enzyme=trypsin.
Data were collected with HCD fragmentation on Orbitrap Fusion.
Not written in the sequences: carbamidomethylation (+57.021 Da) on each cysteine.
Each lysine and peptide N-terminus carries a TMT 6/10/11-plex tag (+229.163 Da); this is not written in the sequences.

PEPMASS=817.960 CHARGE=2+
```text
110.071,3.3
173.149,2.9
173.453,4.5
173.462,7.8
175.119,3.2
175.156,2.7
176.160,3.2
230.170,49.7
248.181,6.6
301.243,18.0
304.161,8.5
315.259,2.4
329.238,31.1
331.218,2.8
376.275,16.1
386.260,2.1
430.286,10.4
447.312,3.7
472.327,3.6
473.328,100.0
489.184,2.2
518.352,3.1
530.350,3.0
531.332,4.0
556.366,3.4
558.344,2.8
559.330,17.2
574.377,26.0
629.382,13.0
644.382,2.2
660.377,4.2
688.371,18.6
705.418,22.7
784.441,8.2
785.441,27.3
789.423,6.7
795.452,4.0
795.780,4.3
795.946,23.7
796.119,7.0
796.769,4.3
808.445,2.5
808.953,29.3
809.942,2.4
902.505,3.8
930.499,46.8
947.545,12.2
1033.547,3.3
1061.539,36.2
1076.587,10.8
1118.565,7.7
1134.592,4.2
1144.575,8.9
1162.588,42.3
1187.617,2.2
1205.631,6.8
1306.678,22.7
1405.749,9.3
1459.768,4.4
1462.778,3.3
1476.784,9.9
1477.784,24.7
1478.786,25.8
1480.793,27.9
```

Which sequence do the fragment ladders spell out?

The 2+ precursor ion, m/z 817.960, has neutral mass 1633.905 Da.

In the y series, reading runs from the C-terminus and begins at water plus a proton (19.018):
y1 376.275: +357.257 = K(+229.16)
y2 473.328: +97.053 = P
y3 574.377: +101.049 = T
y4 705.418: +131.041 = M
y6 947.545: +242.127 = a gap that fits E + L/I (order open)
y7 1076.587: +129.042 = E
y8 1205.631: +129.044 = E
y9 1306.678: +101.047 = T
Intact peptide (MH+) less the final y ion: 328.23 = V with the terminal +229.16

Reading from the N-terminal end, the b series starts at a proton (1.007):
b1 329.238: +328.231 = V with the terminal +229.16
b2 430.286: +101.048 = T
b3 559.330: +129.044 = E
b4 688.371: +129.041 = E
b6 930.499: +242.128 = a gap that fits E + L/I (order open)
b7 1061.539: +131.040 = M
b8 1162.588: +101.049 = T
Delta mass, final b ion to full peptide (MH+ minus water): 454.31 = a gap that fits K(+229.16) + P (order open)

Together the steps give VTEE[gap 242.128]MTPK, with each open stretch written as its mass.

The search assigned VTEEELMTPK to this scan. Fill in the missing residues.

EL accounts for the 242.128 gap (calc. 242.127).
Peptide mass: 1633.900 Da (calculated).

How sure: 99%
Identified fragments:
mz,ion
230.170,whole tag
301.243,a1
329.238,b1
376.275,y1
430.286,b2
473.328,y2
489.184,internal-TEEE
531.332,a3
556.366,y3-18
559.330,b3
574.377,y3
660.377,a4
688.371,b4
705.418,y4
808.953,prec-18^2
902.505,a6
930.499,b6
947.545,y6
1033.547,a7
1061.539,b7
1076.587,y7
1134.592,a8
1144.575,b8-18
1162.588,b8
1187.617,y8-18
1205.631,y8
1306.678,y9